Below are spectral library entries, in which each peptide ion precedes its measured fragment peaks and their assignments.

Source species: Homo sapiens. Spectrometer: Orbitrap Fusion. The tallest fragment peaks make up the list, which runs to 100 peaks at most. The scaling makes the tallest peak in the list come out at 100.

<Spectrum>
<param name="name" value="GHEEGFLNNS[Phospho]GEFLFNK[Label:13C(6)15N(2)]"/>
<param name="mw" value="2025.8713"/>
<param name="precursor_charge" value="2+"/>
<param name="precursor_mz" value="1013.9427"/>
<mz_array>120.079 120.087 120.857 122.069 126.113 129.101 136.060 136.074 137.115 140.345 142.926 151.040 151.579 152.055 155.125 167.091 173.494 178.058 190.376 192.074 195.085 216.086 221.957 234.130 252.141 269.166 306.114 324.126 416.233 453.170 510.187 529.317 553.255 629.259 632.883 657.247 676.385 770.342 787.804 829.345 833.391 862.439 931.439 955.969 964.943 965.432 1005.920 1045.515 1046.542 1067.458 1209.029</mz_array>
<intensity_array>36.9 9.3 7.1 8.9 7.4 13.9 35.2 22.8 32.9 9.6 8.9 8.0 8.5 48.2 15.1 16.2 47.6 30.8 9.2 11.1 100.0 29.6 9.3 12.1 14.7 58.6 16.7 50.4 74.3 22.9 17.7 21.6 12.2 12.6 12.3 27.7 21.6 23.7 12.2 11.5 14.6 15.0 12.9 11.4 12.8 12.6 12.6 15.8 14.0 26.5 15.1</intensity_array>
<ann>"immonium F" "" "" "" "" "" "" "" "y1-18" "" "" "" "" "" "y1" "a2" "" "" "" "" "b2" "" "" "" "y2-17" "y2" "b3-18" "b3" "y3" "b4" "b5" "y4" "" "y10^2+" "" "b6" "y5" "b7" "" "" "" "y7" "y8-98" "" "prec-98^2+" "prec-98^2+ 13C" "" "y9-98" "" "b10-98" ""</ann>
</Spectrum>
Match probability: 0.99

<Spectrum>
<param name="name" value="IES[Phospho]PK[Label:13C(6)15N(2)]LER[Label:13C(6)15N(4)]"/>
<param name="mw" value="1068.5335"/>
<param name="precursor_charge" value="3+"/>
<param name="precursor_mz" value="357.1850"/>
<mz_array>120.081 120.095 122.084 122.097 136.075 137.116 138.105 139.086 153.066 167.081 167.103 167.117 171.076 173.498 175.118 181.060 184.126 185.127 195.076 197.128 199.071 215.139 222.123 234.169 243.133 250.118 257.166 258.170 262.163 273.173 278.113 278.140 279.038 279.172 282.185 285.173 286.165 287.007 296.142 297.048 301.175 303.190 313.171 314.169 321.701 330.211 330.711 331.185 336.711 342.711 343.702 344.709 364.215 365.222 370.214 378.718 379.220 385.224 391.224 392.215 396.211 398.228 409.233 411.730 412.227 414.222 420.237 420.738 426.253 427.253 429.743 432.234 438.242 444.270 499.313 500.322 509.295 527.308 543.323 544.337 545.337 562.360 563.362 573.343 575.361 591.356 628.351 629.368 642.385 656.350 659.413 660.414 672.414 674.374 686.395 688.409 729.434 739.414 757.430 771.443</mz_array>
<intensity_array>5.4 3.5 4.5 1.9 1.4 19.4 1.3 5.4 4.6 21.3 4.9 1.3 3.1 2.1 1.4 8.9 2.4 56.7 5.4 1.2 2.8 9.0 1.4 7.4 7.4 65.7 1.3 1.9 1.3 2.1 5.8 1.9 1.1 1.6 2.2 1.4 1.5 2.6 4.7 1.5 1.5 4.1 3.8 37.5 1.6 1.4 14.1 4.7 6.9 3.1 1.4 7.1 4.0 7.1 3.7 1.7 12.7 3.8 1.4 4.1 3.5 2.8 4.6 5.7 2.5 17.1 5.5 69.7 5.6 100.0 5.4 1.3 2.9 1.2 4.1 1.6 4.8 9.6 4.8 1.3 7.5 5.1 51.4 7.7 4.6 4.7 1.4 1.9 2.3 4.0 1.4 13.7 1.9 3.6 3.0 5.6 1.3 1.4 6.8 1.5</intensity_array>
<ann>"" "" "" "" "" "" "" "" "" "" "" "y1-18" "" "" "" "" "" "y1" "" "" "" "a2" "" "internal PK[Label:13C(6)15N(2)]" "b2" "" "" "" "" "" "" "" "internal ES[Phospho]-18" "" "y4^2+" "" "" "" "" "internal ES[Phospho]" "" "" "" "y2" "" "" "y5^2+" "" "" "" "" "" "" "y6-98^2+" "" "" "" "" "" "" "" "" "" "" "" "" "" "" "" "y3" "y7-98^2+" "" "" "" "" "" "" "" "" "" "" "" "y4" "" "" "" "" "" "" "" "" "y5" "" "" "" "" "y6-98" "" "" ""</ann>
</Spectrum>
Match probability: 0.99

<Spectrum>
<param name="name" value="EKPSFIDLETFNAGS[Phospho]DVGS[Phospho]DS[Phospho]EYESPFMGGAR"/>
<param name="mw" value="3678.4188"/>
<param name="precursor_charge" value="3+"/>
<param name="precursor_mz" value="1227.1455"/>
<mz_array>120.080 129.102 136.075 138.054 167.081 175.118 185.091 186.075 201.123 204.086 222.124 226.118 229.118 240.134 242.077 243.134 246.156 258.144 259.093 262.117 274.091 297.156 303.177 313.113 313.151 314.150 332.160 341.145 343.171 360.198 366.138 368.187 371.227 376.185 405.212 412.185 417.249 440.140 445.243 459.207 491.239 496.255 505.281 514.264 526.227 542.261 560.271 571.286 589.294 601.318 603.207 638.307 673.349 674.367 684.369 702.377 718.333 732.246 735.359 768.315 777.319 784.391 791.356 799.395 802.396 804.380 805.371 817.409 819.274 822.391 826.843 827.361 885.437 903.451 912.482 930.489 933.427 947.390 951.433 996.384 1009.551 1032.428 1040.437 1041.517 1059.534 1072.407 1114.493 1142.564 1160.570 1243.538 1289.633 1290.636 1307.649 1308.614 1312.563 1403.684 1421.692 1492.717 1553.630 1651.614</mz_array>
<intensity_array>7.9 18.8 3.2 8.0 2.8 9.5 4.1 2.4 3.5 7.4 4.0 3.5 2.7 21.8 4.9 2.5 4.0 5.6 2.7 2.6 3.9 2.5 9.5 3.3 4.0 6.9 11.3 4.1 2.3 44.8 3.0 3.2 3.2 2.3 3.1 2.5 7.3 5.1 8.1 2.6 22.5 3.2 4.0 2.5 2.4 4.6 16.1 4.6 3.5 6.1 4.9 8.6 4.7 3.0 7.5 5.9 2.9 5.1 100.0 2.9 6.9 2.3 2.7 5.4 8.0 3.4 2.7 7.0 3.3 80.0 3.5 2.8 3.3 3.7 6.2 5.6 4.6 4.7 41.7 2.3 13.2 2.6 2.6 6.2 8.2 2.3 24.2 3.9 3.8 6.1 2.4 3.4 3.7 2.6 6.0 2.5 3.6 2.7 9.2 4.8</intensity_array>
<ann>"immonium F" "" "immonium Y" "" "internal PS-18" "y1" "internal PS" "" "internal ID-28" "" "" "" "internal ID" "b2-18" "" "internal LE" "y2" "b2" "" "internal FN" "" "" "y3" "" "" "internal PSF-18" "internal PSF" "" "y4-17" "y4" "" "y7^2+" "" "internal FID" "" "" "" "" "internal PSFI" "internal DLET" "y5" "" "" "" "" "" "internal PSFID" "b5-18" "b5" "" "" "y6" "internal PSFIDL" "" "b6-18" "b6" "y7-17" "" "y7" "" "" "" "" "b7-18" "" "y8-18" "y8-17" "b7" "" "y8" "" "" "" "" "b8-18" "b8" "y9-18" "" "y9" "" "" "" "" "b9-18" "b9" "" "y10" "b10-18" "b10" "y11" "b11-18" "b11-18 13C" "b11" "" "y12-98" "b12-18" "b12" "b13" "" "y15-98"</ann>
</Spectrum>
Match probability: 0.99